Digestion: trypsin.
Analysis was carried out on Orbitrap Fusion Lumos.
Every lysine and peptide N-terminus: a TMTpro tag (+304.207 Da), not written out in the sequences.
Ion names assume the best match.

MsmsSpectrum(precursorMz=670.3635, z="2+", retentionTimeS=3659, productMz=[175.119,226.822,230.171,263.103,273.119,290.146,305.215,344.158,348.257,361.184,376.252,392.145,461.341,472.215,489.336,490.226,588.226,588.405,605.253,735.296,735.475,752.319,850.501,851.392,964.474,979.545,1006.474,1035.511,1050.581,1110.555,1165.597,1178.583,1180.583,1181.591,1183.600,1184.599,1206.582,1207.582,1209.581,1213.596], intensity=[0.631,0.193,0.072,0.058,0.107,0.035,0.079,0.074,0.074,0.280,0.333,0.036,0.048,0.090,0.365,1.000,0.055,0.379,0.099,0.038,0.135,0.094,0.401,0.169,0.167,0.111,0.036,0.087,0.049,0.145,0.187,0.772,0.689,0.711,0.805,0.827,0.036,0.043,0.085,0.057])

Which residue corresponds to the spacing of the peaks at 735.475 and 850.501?
Between the peaks lies a gap of 115.026, matching aspartate (D), for which the residue mass is 115.027.

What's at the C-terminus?
Arginine (R).

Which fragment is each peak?
175.119 y1; 263.103 internal FD; 273.119 y2-NH3; 290.146 y2; 305.215 tag ion; 344.158 y3-NH3; 348.257 a1; 361.184 y3; 376.252 b1; 392.145 internal FDE; 461.341 a2; 472.215 y4-H2O; 489.336 b2; 490.226 y4; 588.226 y5-NH3; 588.405 b3; 605.253 y5; 735.296 y6-NH3; 735.475 b4; 752.319 y6; 850.501 b5; 851.392 y7; 964.474 y8; 979.545 b6; 1050.581 b7; 1165.597 b8

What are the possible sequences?
AIVFDEADR
Match confidence: 0.99
Alternative assignments: none close

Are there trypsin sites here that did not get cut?
None were missed.

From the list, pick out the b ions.
b1, b2, b3, b4, b5, b6, b7 and b8.

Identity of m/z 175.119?
m/z 175.119 is assigned as y1, that is, the last residue (R), charge 1+.

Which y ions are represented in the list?
y1, y2, y3, y4, y5, y6, y7 and y8.